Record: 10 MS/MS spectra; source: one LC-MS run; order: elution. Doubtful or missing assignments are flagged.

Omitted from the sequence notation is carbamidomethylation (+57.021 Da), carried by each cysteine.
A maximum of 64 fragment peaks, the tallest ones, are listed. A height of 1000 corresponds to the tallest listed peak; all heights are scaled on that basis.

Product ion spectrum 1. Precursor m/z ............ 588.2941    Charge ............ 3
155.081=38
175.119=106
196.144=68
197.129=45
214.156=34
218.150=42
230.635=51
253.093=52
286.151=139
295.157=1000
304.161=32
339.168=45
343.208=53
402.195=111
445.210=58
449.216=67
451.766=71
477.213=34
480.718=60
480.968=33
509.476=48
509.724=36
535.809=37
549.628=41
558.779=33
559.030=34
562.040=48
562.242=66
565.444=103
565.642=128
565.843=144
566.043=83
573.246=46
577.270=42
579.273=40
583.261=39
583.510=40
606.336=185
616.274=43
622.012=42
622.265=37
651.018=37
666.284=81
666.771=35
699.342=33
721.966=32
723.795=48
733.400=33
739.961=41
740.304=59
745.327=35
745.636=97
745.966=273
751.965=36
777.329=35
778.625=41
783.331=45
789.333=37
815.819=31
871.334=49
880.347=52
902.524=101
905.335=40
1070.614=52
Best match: QATGPGT[+79.9663]PAPAKPGPHAK
ID confidence: 0.55
Also possible: QAT[+79.9663]GPGTPAPAKPGPHAK (confidence 0.30)
Annotated peaks, assuming the first: y2 = 218.150, y6-NH3++ = 295.157, y9++ = 451.766, y11++ = 535.809, b12++ = 579.273, y6 = 606.336, y16-H3PO4++ = 733.400, y9 = 902.524, y11 = 1070.614

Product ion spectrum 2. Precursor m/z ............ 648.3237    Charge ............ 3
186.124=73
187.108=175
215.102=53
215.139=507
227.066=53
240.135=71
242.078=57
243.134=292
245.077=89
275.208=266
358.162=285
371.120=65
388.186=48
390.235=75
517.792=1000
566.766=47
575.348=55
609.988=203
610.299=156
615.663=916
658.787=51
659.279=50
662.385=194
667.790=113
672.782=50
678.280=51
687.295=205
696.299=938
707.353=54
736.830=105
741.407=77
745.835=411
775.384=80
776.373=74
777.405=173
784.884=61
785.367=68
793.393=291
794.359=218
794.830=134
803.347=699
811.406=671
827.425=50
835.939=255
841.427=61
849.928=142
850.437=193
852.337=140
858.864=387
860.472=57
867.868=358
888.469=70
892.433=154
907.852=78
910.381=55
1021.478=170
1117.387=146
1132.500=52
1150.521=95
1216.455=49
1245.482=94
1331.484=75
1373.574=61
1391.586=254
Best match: NVS[+79.9663]ERKDHRPETPGIK
ID confidence: 0.90
Annotated peaks: a2 = 186.124, y9++ = 517.792, prec-H3PO4+++ = 615.663, y7 = 741.407, b14-H3PO4++ = 793.393, b6 = 794.359, b7-H3PO4 = 811.406, b15-H3PO4++ = 849.928, b15-H3PO4++ isotope = 850.437

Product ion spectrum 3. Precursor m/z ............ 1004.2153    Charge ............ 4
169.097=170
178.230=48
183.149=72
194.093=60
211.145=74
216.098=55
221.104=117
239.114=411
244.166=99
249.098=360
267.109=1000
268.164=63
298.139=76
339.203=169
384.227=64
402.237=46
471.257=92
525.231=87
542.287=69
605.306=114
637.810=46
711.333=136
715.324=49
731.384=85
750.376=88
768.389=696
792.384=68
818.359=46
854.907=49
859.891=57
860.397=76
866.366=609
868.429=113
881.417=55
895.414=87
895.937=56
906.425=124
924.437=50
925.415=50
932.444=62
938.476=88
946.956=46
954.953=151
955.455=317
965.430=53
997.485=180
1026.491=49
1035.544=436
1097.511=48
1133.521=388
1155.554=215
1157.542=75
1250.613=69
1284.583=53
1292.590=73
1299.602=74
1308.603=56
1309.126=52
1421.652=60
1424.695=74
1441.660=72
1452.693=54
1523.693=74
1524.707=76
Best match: HEPLQPSAHHSAEPAEAGKAETSESSGSAPAVPEASAS[+79.9663]PK
ID confidence: 0.65
Also possible: HEPLQPSAHHSAEPAEAGKAETSESSGSAPAVPEAS[+79.9663]ASPK (confidence 0.25)
Annotated peaks, assuming the first: int. PA = 169.097, int. PL-CO = 183.149, int. PL = 211.145, int. GSA = 216.098, a2 = 239.114, y2 = 244.166, b2-H2O = 249.098, b2 = 267.109, int. PAV = 268.164, int. AEP = 298.139, int. PLQ = 339.203, y4-H3PO4 = 384.227, y5-H3PO4 = 471.257, y6-H3PO4 = 542.287, b5 = 605.306, b12-H2O++ = 637.810, b13++ = 711.333, y8-H3PO4 = 768.389, b16++ = 859.891, b25+++ = 860.397, y8 = 866.366, b17++ = 895.414, y9 = 965.430, b9 = 997.485, y11-H3PO4 = 1035.544, y11 = 1133.521, b13 = 1421.652, y16-H3PO4 = 1424.695

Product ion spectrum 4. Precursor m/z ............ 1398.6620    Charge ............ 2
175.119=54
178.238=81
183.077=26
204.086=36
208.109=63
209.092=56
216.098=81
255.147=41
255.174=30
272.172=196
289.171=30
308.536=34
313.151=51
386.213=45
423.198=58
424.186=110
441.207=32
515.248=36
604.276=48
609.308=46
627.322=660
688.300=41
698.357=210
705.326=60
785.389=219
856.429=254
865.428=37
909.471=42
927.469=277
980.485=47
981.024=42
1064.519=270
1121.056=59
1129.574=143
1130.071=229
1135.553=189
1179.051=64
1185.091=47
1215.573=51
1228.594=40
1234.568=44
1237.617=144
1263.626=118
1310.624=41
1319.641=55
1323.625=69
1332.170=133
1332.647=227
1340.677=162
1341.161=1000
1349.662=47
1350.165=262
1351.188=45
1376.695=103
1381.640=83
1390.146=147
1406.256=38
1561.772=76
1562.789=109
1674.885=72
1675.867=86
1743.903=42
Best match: QPSQPTTSQS[+79.9663]LGQLQAHAASAPGSNPR
ID confidence: 0.55
Also possible: QPSQPTTS[+79.9663]QSLGQLQAHAASAPGSNPR (confidence 0.20); QPSQPT[+79.9663]TSQSLGQLQAHAASAPGSNPR (confidence 0.10); QPSQPTT[+79.9663]SQSLGQLQAHAASAPGSNPR (confidence 0.10)
Annotated peaks, assuming the first: y1 = 175.119, b2-H2O = 208.109, b2-NH3 = 209.092, int. SQ = 216.098, y2-NH3 = 255.147, y2 = 272.172, b3 = 313.151, y3 = 386.213, b4-H2O = 423.198, b4-NH3 = 424.186, b4 = 441.207, int. PTTSQ = 515.248, y6-H2O = 609.308, y6 = 627.322, y7 = 698.357, y8 = 785.389, y9 = 856.429, y10-H2O = 909.471, y10 = 927.469, y11 = 1064.519, y23-H3PO4++ = 1129.574, y23-H3PO4++ isotope = 1130.071, y12 = 1135.553, y13 = 1263.626, prec-H3PO4++ = 1349.662, y14 = 1376.695, prec-NH3++ = 1390.146, y16 = 1561.772, y17 = 1674.885, y18-H3PO4 = 1743.903

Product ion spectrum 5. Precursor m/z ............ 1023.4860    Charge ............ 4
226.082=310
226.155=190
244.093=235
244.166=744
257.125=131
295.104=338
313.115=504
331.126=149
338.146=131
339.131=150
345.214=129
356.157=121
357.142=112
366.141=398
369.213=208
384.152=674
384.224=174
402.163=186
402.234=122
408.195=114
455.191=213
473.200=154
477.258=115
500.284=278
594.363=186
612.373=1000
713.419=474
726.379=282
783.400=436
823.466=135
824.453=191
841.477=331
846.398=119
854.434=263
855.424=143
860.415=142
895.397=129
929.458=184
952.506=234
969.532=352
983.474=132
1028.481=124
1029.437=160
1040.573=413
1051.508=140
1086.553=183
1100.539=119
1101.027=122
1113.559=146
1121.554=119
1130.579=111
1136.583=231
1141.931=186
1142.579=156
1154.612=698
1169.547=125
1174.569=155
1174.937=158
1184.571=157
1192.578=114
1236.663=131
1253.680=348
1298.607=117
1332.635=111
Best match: ENSAAPSPGRPQSAS[+79.9663]PAKEEQKS[+79.9663]ETLVNAQQTPLGTPK
ID confidence: 0.25
Also possible: ENSAAPSPGRPQS[+79.9663]AS[+79.9663]PAKEEQKSETLVNAQQTPLGTPK (confidence 0.20); ENSAAPS[+79.9663]PGRPQSAS[+79.9663]PAKEEQKSETLVNAQQTPLGTPK (confidence 0.15); ENSAAPSPGRPQSAS[+79.9663]PAKEEQKSET[+79.9663]LVNAQQTPLGTPK (confidence 0.10)
Annotated peaks, assuming the first: b2-H2O = 226.082, y2-H2O = 226.155, b2 = 244.093, y2 = 244.166, int. QQ = 257.125, b3-H2O = 313.115, b3 = 331.126, y3 = 345.214, int. TPLG = 369.213, b4-H2O = 384.152, y4-H2O = 384.224, b4 = 402.163, y4 = 402.234, b5-H2O = 455.191, b5 = 473.200, y6-H2O = 594.363, y6 = 612.373, y7 = 713.419, y8-H2O = 823.466, y8-NH3 = 824.453, y8 = 841.477, y9-NH3 = 952.506, y9 = 969.532, y10 = 1040.573, b21-H3PO4++ = 1051.508, y11 = 1154.612, y32+++ = 1174.569, b12 = 1192.578, y12-NH3 = 1236.663, y12 = 1253.680, b14-H2O = 1332.635

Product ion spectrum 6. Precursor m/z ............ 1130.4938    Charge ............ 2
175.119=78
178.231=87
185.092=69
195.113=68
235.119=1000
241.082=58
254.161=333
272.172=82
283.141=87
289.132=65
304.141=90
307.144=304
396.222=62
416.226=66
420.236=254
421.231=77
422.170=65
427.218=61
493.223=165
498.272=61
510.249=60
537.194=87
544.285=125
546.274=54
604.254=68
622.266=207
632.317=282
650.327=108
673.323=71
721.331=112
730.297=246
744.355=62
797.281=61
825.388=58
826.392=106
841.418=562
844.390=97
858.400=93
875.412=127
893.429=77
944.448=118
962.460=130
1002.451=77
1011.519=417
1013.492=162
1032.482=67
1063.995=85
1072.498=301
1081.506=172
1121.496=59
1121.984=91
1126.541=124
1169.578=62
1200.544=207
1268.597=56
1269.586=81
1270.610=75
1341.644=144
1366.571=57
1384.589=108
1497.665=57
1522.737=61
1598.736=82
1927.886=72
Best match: HPSIETLDS[+79.9663]PTGSHVEWCK
ID confidence: 0.98
Annotated peaks: b2 = 235.119, y2-H2O = 289.132, b3-H2O = 304.141, y2 = 307.144, int. PSIE = 427.218, y3 = 493.223, b5-H2O = 546.274, y4-H2O = 604.254, y4 = 622.266, y5 = 721.331, y6 = 858.400, b8-H2O = 875.412, b8 = 893.429, b9-H3PO4 = 962.460, y8 = 1002.451, prec-H3PO4++ = 1081.506, prec-H2O++ = 1121.496, prec-NH3++ = 1121.984, y10 = 1200.544, y11-H3PO4 = 1269.586, b13-H2O = 1384.589, y13-H3PO4 = 1497.665, y14-H3PO4 = 1598.736, y17-H3PO4 = 1927.886

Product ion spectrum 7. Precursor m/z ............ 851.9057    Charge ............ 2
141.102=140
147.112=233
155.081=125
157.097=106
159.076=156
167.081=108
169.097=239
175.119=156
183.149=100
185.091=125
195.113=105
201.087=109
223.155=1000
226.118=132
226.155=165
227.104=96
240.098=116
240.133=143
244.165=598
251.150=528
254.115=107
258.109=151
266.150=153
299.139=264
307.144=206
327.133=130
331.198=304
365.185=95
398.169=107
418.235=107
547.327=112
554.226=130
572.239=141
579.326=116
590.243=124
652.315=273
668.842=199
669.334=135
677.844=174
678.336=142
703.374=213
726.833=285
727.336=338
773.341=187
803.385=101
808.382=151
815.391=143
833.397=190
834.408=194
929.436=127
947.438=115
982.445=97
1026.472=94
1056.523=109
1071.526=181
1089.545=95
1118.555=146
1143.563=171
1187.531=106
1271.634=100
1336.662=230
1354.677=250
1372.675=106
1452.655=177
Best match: HIPPAPLASS[+79.9663]PTFCK
ID confidence: 0.60
Also possible: HIPPAPLAS[+79.9663]SPTFCK (confidence 0.30)
Annotated peaks, assuming the first: y1 = 147.112, a2 = 223.155, b2 = 251.150, int. PPA = 266.150, y2 = 307.144, int. PPAPLA = 547.327, y5 = 652.315, y13-H3PO4++ = 677.844, y13++ = 726.833, y13++ isotope = 727.336, y10-H3PO4 = 1089.545, y10 = 1187.531, y13-H3PO4 = 1354.677, y13 = 1452.655

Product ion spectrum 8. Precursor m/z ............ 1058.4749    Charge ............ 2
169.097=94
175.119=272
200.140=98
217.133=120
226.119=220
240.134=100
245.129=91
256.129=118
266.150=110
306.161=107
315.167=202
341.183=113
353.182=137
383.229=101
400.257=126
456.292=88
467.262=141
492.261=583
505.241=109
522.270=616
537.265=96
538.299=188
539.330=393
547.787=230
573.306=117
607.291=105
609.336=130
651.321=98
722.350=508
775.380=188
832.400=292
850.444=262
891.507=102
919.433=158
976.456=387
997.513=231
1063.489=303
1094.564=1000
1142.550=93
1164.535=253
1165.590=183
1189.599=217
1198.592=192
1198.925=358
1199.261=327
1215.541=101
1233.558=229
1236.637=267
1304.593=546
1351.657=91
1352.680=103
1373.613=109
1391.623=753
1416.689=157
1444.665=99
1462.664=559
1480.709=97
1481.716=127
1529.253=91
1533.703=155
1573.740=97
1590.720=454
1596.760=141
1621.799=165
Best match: SGLGLGAASAS[+79.9663]TSGSGPADSVMR
ID confidence: 0.98
Annotated peaks: int. PA = 169.097, y1 = 175.119, int. GPA = 226.119, b3-H2O = 240.134, y2 = 306.161, b4 = 315.167, b6-H2O = 467.262, y4 = 492.261, b7-H2O = 538.299, y5 = 607.291, b8-H2O = 609.336, y7 = 775.380, y8 = 832.400, y9 = 919.433, y10 = 976.456, y11 = 1063.489, y12 = 1164.535, y13-H3PO4 = 1233.558, y14-H3PO4 = 1304.593, y15-H3PO4 = 1391.623, y16-H3PO4 = 1462.664, y17-H3PO4 = 1533.703, y18-H3PO4 = 1590.720

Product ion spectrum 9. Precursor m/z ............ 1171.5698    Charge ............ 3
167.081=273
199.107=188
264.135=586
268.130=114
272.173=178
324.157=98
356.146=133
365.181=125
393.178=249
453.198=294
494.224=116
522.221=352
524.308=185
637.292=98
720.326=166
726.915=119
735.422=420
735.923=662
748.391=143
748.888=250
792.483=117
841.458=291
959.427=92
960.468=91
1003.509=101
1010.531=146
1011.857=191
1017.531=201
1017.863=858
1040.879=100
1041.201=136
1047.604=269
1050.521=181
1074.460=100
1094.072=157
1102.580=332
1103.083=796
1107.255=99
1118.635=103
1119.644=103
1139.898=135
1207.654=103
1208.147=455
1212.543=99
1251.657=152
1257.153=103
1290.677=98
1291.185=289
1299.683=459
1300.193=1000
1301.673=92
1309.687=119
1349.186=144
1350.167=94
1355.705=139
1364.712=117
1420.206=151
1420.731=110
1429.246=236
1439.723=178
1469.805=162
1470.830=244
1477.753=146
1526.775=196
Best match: TPS[+79.9663]PPEEPS[+79.9663]PLPSPTASPNHTLAPASPAPVRPR
ID confidence: 0.25
Also possible: TPS[+79.9663]PPEEPSPLPS[+79.9663]PTASPNHTLAPASPAPVRPR (confidence 0.25); TPS[+79.9663]PPEEPSPLPSPTAS[+79.9663]PNHTLAPASPAPVRPR (confidence 0.15); TPS[+79.9663]PPEEPSPLPSPT[+79.9663]ASPNHTLAPASPAPVRPR (confidence 0.05)
Annotated peaks, assuming the first: b2 = 199.107, b3-H3PO4 = 268.130, y2 = 272.173, int. PPE = 324.157, int. PEE = 356.146, b4-H3PO4 = 365.181, int. PPEE = 453.198, y10++ = 524.308, b7-H3PO4 = 720.326, y14-NH3++ = 726.915, y14++ = 735.422, y14++ isotope = 735.923, y7 = 792.483, y20-NH3++ = 1010.531, y10 = 1047.604, y22-NH3++ = 1102.580, y22-NH3++ isotope = 1103.083, y11 = 1118.635, y11 isotope = 1119.644, y24-NH3++ = 1207.654, y25-H2O++ = 1290.677, y25-H2O++ isotope = 1291.185, y25++ = 1299.683, y25++ isotope = 1300.193, y14 = 1469.805

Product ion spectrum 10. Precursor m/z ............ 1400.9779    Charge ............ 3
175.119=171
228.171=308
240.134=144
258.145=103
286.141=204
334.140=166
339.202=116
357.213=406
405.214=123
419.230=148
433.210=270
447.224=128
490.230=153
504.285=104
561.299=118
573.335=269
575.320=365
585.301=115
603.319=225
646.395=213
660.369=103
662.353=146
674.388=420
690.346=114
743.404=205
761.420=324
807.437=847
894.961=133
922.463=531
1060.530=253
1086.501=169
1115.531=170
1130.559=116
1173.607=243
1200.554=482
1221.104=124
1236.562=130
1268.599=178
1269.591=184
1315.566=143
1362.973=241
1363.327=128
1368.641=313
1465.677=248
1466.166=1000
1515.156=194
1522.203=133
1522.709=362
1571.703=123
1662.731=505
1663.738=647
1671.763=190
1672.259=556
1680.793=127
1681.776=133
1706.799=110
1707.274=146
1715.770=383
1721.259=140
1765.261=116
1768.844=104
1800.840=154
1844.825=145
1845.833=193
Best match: VKEFGISPSDIPFSQGGGSRPDLS[+79.9663]PSYDYDDFSPSITR
ID confidence: 0.80
Also possible: VKEFGISPSDIPFS[+79.9663]QGGGSRPDLSPSYDYDDFSPSITR (confidence 0.05)
Annotated peaks, assuming the first: y1 = 175.119, b2 = 228.171, int. KE-H2O = 240.134, int. KE = 258.145, int. EFG = 334.140, b3-H2O = 339.202, b3 = 357.213, int. KEF = 405.214, int. EFGI = 447.224, b4 = 504.285, b5 = 561.299, y5 = 573.335, a6 = 646.395, y6 = 660.369, b6 = 674.388, b7-H2O = 743.404, b7 = 761.420, y7 = 807.437, y8 = 922.463, b10 = 1060.530, b11 = 1173.607, y10 = 1200.554, b24-H3PO4++ = 1221.104, y27-H3PO4++ = 1465.677, y28-H3PO4++ = 1522.203, y28-H3PO4++ isotope = 1522.709, y14 = 1662.731, y14 isotope = 1663.738, y31-H3PO4++ = 1671.763, y31-H3PO4++ isotope = 1672.259, y16-H3PO4 = 1844.825, y16-H3PO4 isotope = 1845.833

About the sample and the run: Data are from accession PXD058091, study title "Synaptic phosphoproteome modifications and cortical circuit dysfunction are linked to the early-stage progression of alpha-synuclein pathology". organism=Mus musculus. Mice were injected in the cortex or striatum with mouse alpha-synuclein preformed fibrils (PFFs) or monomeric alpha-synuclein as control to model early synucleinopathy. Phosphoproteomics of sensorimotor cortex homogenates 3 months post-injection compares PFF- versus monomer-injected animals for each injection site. Recorded for this sample: strain: C57; material: sensorimotor cortex homogenate; treatment: monomeric alpha-synuclein (control); time: 3 months post-injection; extract: phosphopeptide enrichment (PolyMAC). Proteins were proteolysed with trypsin. Mass spectrometer Orbitrap Fusion Lumos, fragmentation HCD.